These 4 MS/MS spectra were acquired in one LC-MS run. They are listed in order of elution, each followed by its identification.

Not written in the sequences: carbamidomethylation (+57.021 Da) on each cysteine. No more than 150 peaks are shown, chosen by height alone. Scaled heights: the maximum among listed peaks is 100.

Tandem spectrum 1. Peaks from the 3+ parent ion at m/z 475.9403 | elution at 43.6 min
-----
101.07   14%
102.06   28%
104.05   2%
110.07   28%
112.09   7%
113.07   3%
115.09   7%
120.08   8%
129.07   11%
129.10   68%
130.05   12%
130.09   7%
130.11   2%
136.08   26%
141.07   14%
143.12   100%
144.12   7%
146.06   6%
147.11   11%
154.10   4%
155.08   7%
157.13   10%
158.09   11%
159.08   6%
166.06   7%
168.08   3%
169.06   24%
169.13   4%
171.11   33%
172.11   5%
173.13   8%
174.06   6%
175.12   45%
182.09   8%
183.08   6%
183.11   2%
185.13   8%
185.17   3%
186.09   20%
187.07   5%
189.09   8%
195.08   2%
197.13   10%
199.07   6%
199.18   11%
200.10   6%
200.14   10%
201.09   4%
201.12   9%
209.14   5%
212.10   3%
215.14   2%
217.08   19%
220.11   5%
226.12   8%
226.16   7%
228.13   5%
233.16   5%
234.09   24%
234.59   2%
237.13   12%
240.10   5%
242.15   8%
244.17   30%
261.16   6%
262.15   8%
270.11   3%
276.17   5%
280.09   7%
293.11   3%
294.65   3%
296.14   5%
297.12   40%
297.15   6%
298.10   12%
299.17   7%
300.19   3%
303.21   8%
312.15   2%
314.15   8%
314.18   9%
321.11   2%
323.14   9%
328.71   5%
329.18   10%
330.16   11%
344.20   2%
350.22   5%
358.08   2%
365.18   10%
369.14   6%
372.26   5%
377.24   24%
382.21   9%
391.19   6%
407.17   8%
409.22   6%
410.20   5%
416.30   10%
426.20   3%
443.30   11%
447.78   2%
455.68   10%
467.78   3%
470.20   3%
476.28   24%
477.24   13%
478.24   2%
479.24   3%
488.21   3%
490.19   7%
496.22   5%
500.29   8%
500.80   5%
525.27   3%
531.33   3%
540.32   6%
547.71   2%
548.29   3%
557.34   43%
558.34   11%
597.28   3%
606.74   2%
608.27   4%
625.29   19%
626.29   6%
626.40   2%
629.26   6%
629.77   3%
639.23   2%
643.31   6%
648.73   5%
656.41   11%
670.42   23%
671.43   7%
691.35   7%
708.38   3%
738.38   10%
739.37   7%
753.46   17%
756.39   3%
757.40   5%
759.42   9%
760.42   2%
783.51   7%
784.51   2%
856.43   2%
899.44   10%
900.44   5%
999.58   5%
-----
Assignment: QGQISELINAKPK (99%)
Theoretical neutral mass: 1424.7987 Da; Cleavages seen: 10 of 12; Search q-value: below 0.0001; Source protein: Chromosome partition protein Smc (smc, A1B5M8); Residues: 166-178; Measured neutral mass: 1424.799 Da
Peak assignments: 101.07: a1+ | 102.06: imm. E | 129.10: y1-H2O+ | 130.09: y1-NH3+ | 130.11: y1-H2O+ 13C | 147.11: y1+ | 158.09: a2+ | 168.08: b2-H2O+ | 169.06: b2-NH3+ | 186.09: b2+ | 226.16: y2-H2O+ | 244.17: y2+ | 296.14: b3-H2O+ | 297.12: b3-NH3+ | 299.17: internal GQI | 312.15: internal ISE-H2O | 314.15: b3+ | 314.18: internal NAK | 329.18: internal QIS | 330.16: internal ISE | 372.26: y3+ | 409.22: b4-H2O+ | 410.20: b4-NH3+ | 443.30: y4+ | 447.78: y8-H2O++ | 500.29: y9++ | 500.80: y9++ 13C | 540.32: y5-NH3+ | 557.34: y5+ | 558.34: y5+ 13C | 625.29: b6-H2O+ | 626.29: b6-H2O+ 13C | 643.31: b6+ | 670.42: y6+ | 671.43: y6+ 13C | 738.38: b7-H2O+ | 756.39: b7+ | 783.51: y7+ | 784.51: y7+ 13C | 999.58: y9+

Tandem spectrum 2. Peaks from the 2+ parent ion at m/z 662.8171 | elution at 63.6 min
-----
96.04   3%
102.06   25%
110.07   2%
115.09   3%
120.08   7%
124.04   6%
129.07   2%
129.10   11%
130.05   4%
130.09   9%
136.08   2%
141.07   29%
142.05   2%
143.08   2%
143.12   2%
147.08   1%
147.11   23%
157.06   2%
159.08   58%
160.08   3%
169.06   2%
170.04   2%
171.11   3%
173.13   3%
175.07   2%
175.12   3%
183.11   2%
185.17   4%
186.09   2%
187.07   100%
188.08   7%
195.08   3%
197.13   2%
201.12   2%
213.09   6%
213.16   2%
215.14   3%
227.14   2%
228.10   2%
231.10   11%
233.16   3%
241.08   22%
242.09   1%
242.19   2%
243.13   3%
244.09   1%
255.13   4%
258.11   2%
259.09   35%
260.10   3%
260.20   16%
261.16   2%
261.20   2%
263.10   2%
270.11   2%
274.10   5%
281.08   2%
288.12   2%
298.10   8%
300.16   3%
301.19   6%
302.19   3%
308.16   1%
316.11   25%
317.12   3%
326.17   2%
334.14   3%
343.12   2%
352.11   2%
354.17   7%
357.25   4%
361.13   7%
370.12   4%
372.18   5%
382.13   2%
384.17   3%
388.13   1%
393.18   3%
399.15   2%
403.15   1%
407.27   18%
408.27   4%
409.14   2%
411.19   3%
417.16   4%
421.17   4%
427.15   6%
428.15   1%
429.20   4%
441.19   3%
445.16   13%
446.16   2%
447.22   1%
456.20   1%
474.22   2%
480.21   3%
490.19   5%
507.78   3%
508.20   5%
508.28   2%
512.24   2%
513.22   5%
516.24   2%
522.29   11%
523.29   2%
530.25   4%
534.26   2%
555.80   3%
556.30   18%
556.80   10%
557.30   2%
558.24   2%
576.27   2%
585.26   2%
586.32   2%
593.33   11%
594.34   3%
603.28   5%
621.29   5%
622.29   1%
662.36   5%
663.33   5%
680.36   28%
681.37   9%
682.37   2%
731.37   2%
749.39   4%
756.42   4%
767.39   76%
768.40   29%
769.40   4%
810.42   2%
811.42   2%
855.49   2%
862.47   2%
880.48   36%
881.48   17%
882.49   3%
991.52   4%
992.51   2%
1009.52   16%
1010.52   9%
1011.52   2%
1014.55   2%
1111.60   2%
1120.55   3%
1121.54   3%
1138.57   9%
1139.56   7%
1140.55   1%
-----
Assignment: GEEELSSADFLK (99%)
Theoretical neutral mass: 1323.6194 Da; Cleavages seen: 10 of 11; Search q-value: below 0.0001; Source protein: FeS assembly ATPase SufC (Pden_3966, A1B938); Residues: 113-124; Measured neutral mass: 1323.620 Da
Peak assignments: 102.06: imm. E | 120.08: imm. F | 129.10: y1-H2O+ | 130.09: y1-NH3+ | 147.08: internal SS-CO | 147.11: y1+ | 157.06: internal SS-H2O | 159.08: a2+ | 160.08: a2+ 13C | 169.06: b2-H2O+ | 173.13: internal LS-CO | 175.07: internal SS | 183.11: internal LS-H2O | 187.07: b2+ | 188.08: b2+ 13C | 201.12: internal LS | 215.14: internal EL-CO | 231.10: internal EE-CO | 233.16: internal FL-CO | 241.08: internal EE-H2O | 242.09: internal EE-H2O 13C | 242.19: y2-H2O+ | 243.13: internal EL | 259.09: internal EE | 260.10: internal EE 13C | 260.20: y2+ | 261.16: internal FL | 261.20: y2+ 13C | 263.10: internal DF | 274.10: internal SAD | 288.12: a3+ | 298.10: b3-H2O+ | 316.11: b3+ | 317.12: b3+ 13C | 334.14: internal ADF | 354.17: internal EEL-H2O | 361.13: internal SSAD | 370.12: internal EEE-H2O | 372.18: internal EEL | 388.13: internal EEE | 407.27: y3+ | 408.27: y3+ 13C | 417.16: a4+ | 421.17: internal SADF | 427.15: b4-H2O+ | 428.15: b4-H2O+ 13C | 445.16: b4+ | 446.16: b4+ 13C | 447.22: internal ADFL | 522.29: y4+ | 523.29: y4+ 13C | 530.25: a5+ | 558.24: b5+ | 593.33: y5+ | 594.34: y5+ 13C | 680.36: y6+ | 681.37: y6+ 13C | 682.37: y6+ 13C2 | 749.39: y7-H2O+ | 767.39: y7+ | 768.40: y7+ 13C | 769.40: y7+ 13C2 | 862.47: y8-H2O+ | 880.48: y8+ | 881.48: y8+ 13C | 882.49: y8+ 13C2 | 991.52: y9-H2O+ | 1009.52: y9+ | 1010.52: y9+ 13C | 1011.52: y9+ 13C2 | 1120.55: y10-H2O+ | 1138.57: y10+ | 1139.56: y10+ 13C

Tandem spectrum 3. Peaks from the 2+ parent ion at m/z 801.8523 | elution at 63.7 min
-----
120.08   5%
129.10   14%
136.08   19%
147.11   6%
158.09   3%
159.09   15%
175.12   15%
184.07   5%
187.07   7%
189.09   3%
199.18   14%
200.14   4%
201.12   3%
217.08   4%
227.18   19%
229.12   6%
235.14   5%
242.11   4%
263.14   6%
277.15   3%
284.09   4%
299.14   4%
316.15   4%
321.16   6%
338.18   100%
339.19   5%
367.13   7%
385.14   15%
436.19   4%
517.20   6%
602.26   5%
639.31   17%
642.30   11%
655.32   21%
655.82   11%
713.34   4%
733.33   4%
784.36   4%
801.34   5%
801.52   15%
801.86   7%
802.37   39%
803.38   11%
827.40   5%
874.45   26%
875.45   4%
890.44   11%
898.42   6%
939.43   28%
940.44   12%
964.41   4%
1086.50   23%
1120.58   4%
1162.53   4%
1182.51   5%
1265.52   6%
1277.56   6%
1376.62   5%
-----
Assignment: GSGEWFHYSVDYR (90%)
Theoretical neutral mass: 1601.6899 Da; Cleavages seen: 5 of 12; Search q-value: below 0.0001; Source protein: ATPase (Pden_4498, A1BAL8); Residues: 36-48; Measured neutral mass: 1601.690 Da
Peak assignments: 120.08: imm. F | 136.08: imm. Y | 158.09: y1-NH3+ | 159.09: imm. W | 175.12: y1+ | 184.07: b3-H2O+ | 187.07: internal GE | 321.16: y2-NH3+ | 338.18: y2+ | 339.19: y2+ 13C | 517.20: b5+ | 639.31: y5+ | 784.36: y6-H2O+ | 801.86: precursor++ | 939.43: y7+ | 940.44: y7+ 13C | 1086.50: y8+ | 1265.52: b11+

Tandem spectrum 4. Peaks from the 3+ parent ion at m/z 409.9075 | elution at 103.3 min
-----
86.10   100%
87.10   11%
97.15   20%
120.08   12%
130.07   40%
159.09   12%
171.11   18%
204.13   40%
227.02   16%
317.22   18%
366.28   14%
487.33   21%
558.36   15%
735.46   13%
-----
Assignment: LLGEWAAGLLGK (90%)
Theoretical neutral mass: 1226.7023 Da; Cleavages seen: 4 of 11; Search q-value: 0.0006; Source protein: DUF1476 domain-containing protein (Pden_2862, A1B602); Residues: 32-43; Measured neutral mass: 1226.701 Da
Peak assignments: 86.10: imm. L/I | 87.10: imm. L/I 13C | 159.09: imm. W | 171.11: internal LG | 204.13: y2+ | 317.22: y3+ | 487.33: y5+ | 558.36: y6+

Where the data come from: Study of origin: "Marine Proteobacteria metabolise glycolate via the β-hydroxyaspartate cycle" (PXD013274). The biological source of the sample is Paracoccus denitrificans PD1222. Experimental condition: strain: PD1222; material: cells; time: mid-exponential phase; extract: SDS lysate, tryptic peptides (SP3). The sample was digested using trypsin. Data acquired on Q Exactive.